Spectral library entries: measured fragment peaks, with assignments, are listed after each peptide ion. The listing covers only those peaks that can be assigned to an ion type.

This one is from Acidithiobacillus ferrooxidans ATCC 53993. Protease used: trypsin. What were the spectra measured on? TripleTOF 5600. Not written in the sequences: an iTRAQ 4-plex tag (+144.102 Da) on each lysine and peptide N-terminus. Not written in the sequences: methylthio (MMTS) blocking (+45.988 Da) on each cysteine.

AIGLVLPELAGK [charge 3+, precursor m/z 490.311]
add_peak(145.1096, 0.114) "whole tag"
add_peak(188.1514, 0.103) "a1"
add_peak(199.1065, 0.152) "int PE-CO"
add_peak(216.1456, 0.220) "b1"
add_peak(227.1019, 0.241) "int PE"
add_peak(291.2138, 0.200) "y1"
add_peak(301.2360, 0.085) "a2"
add_peak(329.2288, 0.172) "b2"
add_peak(340.1853, 0.067) "int LPE"
add_peak(348.2352, 0.547) "y2"
add_peak(386.2516, 1.000) "b3"
add_peak(419.2721, 0.564) "y3"
add_peak(471.3387, 0.440) "a4"
add_peak(499.3335, 0.976) "b4"
add_peak(532.3546, 0.355) "y4"
add_peak(570.4050, 0.075) "a5"
add_peak(598.4028, 0.487) "b5"
add_peak(643.3884, 0.088) "y5-H2O"
add_peak(661.3923, 0.198) "y5"
add_peak(683.4933, 0.012) "a6"
add_peak(711.4814, 0.155) "b6"
add_peak(758.4510, 0.023) "y6"
Reliability: very high

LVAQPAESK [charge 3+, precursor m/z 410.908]
add_peak(145.1108, 0.540) "whole tag"
add_peak(230.2000, 0.279) "a1"
add_peak(258.1955, 0.559) "b1"
add_peak(291.2144, 0.767) "y1"
add_peak(329.2676, 0.181) "a2"
add_peak(357.2698, 0.528) "b2"
add_peak(378.2524, 0.879) "y2"
add_peak(428.3032, 1.000) "b3"
add_peak(489.2803, 0.386) "y3-H2O"
add_peak(507.2937, 0.410) "y3"
add_peak(556.3647, 0.689) "b4"
add_peak(578.3260, 0.317) "y4"
Reliability: very high

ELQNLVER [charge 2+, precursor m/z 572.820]
add_peak(145.1100, 0.124) "whole tag"
add_peak(175.1189, 0.188) "y1"
add_peak(243.1093, 0.064) "int QN"
add_peak(246.1572, 0.197) "a1"
add_peak(274.1526, 0.261) "b1"
add_peak(304.1576, 0.038) "y2"
add_peak(356.1890, 0.083) "int LQN"
add_peak(387.2347, 0.101) "b2"
add_peak(403.2298, 0.060) "y3"
add_peak(487.3003, 0.053) "a3"
add_peak(515.2954, 0.114) "b3"
add_peak(516.3076, 0.087) "y4"
add_peak(613.3288, 0.087) "y5-NH3"
add_peak(629.3318, 0.444) "b4"
add_peak(630.3472, 0.156) "y5"
add_peak(741.3885, 0.073) "y6-NH3"
add_peak(742.4175, 0.227) "b5"
add_peak(758.4149, 0.238) "y6"
add_peak(841.4924, 0.054) "b6"
add_peak(871.4958, 0.459) "y7"
add_peak(970.5240, 0.051) "b7"
add_peak(1144.6404, 1.000) "p"
Reliability: very high

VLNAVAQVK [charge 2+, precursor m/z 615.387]
add_peak(145.1101, 0.528) "whole tag"
add_peak(216.1829, 0.354) "a1"
add_peak(244.1800, 0.263) "b1"
add_peak(291.2176, 1.000) "y1"
add_peak(299.1714, 0.241) "int LNA"
add_peak(390.2791, 0.573) "y2"
add_peak(471.3015, 0.335) "b3"
add_peak(485.3038, 0.426) "y8-NH3^2"
add_peak(501.3116, 0.212) "y3-NH3"
add_peak(518.3342, 0.249) "y3"
add_peak(542.3350, 0.495) "b4"
add_peak(589.3753, 0.554) "y4"
add_peak(688.4461, 0.193) "y5"
add_peak(873.5281, 0.241) "y7"
add_peak(986.6201, 0.356) "y8"
add_peak(1229.7742, 0.940) "p"
Reliability: very high